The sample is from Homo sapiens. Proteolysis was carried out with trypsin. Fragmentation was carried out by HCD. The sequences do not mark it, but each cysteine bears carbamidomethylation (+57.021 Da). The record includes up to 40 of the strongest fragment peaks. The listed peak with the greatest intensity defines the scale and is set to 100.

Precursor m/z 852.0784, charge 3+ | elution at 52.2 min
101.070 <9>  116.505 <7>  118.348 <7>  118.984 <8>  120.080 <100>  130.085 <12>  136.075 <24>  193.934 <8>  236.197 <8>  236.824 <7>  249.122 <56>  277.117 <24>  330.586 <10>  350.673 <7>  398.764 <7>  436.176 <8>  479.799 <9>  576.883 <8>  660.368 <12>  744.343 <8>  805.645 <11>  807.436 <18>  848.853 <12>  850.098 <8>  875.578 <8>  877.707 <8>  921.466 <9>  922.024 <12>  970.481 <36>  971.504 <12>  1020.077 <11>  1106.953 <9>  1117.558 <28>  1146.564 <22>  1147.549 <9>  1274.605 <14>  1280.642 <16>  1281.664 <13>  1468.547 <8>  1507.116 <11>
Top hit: FESTDPREALQYFYFLRDEK [highly likely, 90%]
Formula: C118H168N28O36 | Monoisotopic mass: 2553.2176 Da | Precursor mass error: -1.7 ppm | Backbone bonds with an ion: 7 of 19 | Protein match: Nuclear pore complex protein Nup93 (NUP93, Q8N1F7) | Location: 539-558
Annotation: 101.070 -> imm Q; 120.080 -> imm F; 130.085 -> y1-NH3; 136.075 -> imm Y; 249.122 -> a2; 277.117 -> b2; 660.368 -> y5; 807.436 -> y6; 970.481 -> y7; 1117.558 -> y8; 1146.564 -> b10; 1274.605 -> b11; 1280.642 -> y9